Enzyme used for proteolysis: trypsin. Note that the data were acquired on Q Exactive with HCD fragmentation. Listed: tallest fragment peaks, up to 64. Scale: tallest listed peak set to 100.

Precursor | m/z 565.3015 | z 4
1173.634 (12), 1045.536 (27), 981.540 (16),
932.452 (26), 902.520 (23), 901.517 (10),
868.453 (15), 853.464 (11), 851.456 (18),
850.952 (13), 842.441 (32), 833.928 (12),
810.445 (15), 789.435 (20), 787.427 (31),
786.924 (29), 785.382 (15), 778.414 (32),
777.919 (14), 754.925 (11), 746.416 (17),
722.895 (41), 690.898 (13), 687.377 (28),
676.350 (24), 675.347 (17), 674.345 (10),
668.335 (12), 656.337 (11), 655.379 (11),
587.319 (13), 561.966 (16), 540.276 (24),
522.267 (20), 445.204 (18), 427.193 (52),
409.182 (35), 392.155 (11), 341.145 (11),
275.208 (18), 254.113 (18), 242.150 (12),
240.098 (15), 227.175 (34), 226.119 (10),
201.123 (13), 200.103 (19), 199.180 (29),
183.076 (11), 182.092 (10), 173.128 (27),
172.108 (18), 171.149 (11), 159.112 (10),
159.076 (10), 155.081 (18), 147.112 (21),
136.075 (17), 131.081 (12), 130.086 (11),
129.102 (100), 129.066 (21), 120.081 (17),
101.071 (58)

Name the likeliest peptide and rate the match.
QAASSLQQASLKLFEM[+15.9949]AYKK - 99%

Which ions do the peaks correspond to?
101.071 a1
120.081 imm F
129.102 y1-H2O
130.086 y1-NH3
131.081 int. AS-CO
136.075 imm Y
147.112 y1
159.076 int. AS
172.108 a2
173.128 int. SL-CO
182.092 b2-H2O
183.076 b2-NH3
200.103 b2
201.123 int. SL
242.150 int. LQ
254.113 b3-NH3
275.208 y2
341.145 b4-NH3
427.193 b5-H2O
445.204 b5
540.276 b6-H2O
587.319 y9++
655.379 y11-CH4SO++
656.337 y5
668.335 b7-H2O
687.377 y11++
690.898 y12-CH4SO++
722.895 y12++
754.925 y13-CH4SO++
777.919 y13-H2O++
778.414 y13-NH3++
785.382 y6
786.924 y13++
787.427 y13++ M+1
842.441 y14-NH3++
850.952 y14++
851.456 y14++ M+1
868.453 y7-CH4SO
932.452 y7
981.540 y8-CH4SO
1045.536 y8
1173.634 y9

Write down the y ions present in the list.
y1, y2, y5, y6, y7, y8, y9, y11, y12, y13 and y14.

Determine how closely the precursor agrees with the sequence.
A theoretical m/z of 565.3017 puts the error at -0.3 ppm.